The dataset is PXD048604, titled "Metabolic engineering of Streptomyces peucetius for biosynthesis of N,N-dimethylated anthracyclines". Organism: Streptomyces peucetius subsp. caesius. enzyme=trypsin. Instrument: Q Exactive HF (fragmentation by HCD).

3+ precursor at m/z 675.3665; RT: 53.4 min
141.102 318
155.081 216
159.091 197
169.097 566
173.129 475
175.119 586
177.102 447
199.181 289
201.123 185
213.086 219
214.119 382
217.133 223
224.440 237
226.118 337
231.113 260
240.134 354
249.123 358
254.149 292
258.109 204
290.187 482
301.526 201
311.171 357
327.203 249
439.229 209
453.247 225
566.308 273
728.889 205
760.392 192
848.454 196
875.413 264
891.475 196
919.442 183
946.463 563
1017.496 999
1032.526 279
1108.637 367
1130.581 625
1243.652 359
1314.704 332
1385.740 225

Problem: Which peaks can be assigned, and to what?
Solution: y1 +R at 175.119, y6 at 760.392, y7 +D at 875.413, y8 +A at 946.463, y9 +A at 1017.496, y10 +L at 1130.581, y11 +L at 1243.652, y12 +A at 1314.704, y13 +A at 1385.740, y14^2 +A at 728.889, y17^2 +PAA at 848.454, b3-H2O at 254.149, b4-H2O at 311.171, int AAA at 214.119, int GPA at 226.118, int PAA at 240.134, int AAD at 258.109, int AAAL at 327.203, int PAAAAA at 453.247

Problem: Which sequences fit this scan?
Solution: ASLGPAAAAALLAADEQEAKR
P(correct): 0.99

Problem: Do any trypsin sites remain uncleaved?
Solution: 1, after K20.

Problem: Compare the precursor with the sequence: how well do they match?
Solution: Calc. m/z 675.3639, error +3.9 ppm.

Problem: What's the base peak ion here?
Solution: The ion y9 gives the peak at m/z 1017.496; it corresponds to the last 9 residues (AADEQEAKR), charge 1+.